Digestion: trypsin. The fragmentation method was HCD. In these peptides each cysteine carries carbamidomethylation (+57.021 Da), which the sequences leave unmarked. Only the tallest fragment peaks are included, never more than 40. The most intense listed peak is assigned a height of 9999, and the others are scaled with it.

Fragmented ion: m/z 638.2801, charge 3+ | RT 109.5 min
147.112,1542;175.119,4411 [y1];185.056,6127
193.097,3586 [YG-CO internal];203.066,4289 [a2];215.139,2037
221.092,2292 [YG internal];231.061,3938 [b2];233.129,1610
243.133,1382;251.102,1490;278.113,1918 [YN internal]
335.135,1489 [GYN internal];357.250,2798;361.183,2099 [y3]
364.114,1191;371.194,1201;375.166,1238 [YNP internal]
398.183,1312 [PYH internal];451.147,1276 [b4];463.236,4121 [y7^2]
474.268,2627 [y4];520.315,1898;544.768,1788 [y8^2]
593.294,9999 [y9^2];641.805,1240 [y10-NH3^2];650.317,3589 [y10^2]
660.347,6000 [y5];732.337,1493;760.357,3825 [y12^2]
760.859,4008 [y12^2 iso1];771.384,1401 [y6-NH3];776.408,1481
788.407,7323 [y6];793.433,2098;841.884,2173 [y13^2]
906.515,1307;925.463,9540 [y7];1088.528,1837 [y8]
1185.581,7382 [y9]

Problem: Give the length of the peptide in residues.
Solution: 15 amino acid residues.

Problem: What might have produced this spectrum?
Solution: DDYGYNPYHQWLADR
Confidence: almost certain

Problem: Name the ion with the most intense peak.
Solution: m/z: 593.294 | Ion: y9^2 | Description: the last 9 residues (PYHQWLADR), charge 2+

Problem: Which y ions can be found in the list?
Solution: y1, y3, y4, y5, y6, y7, y8, y9, y10, y12 and y13.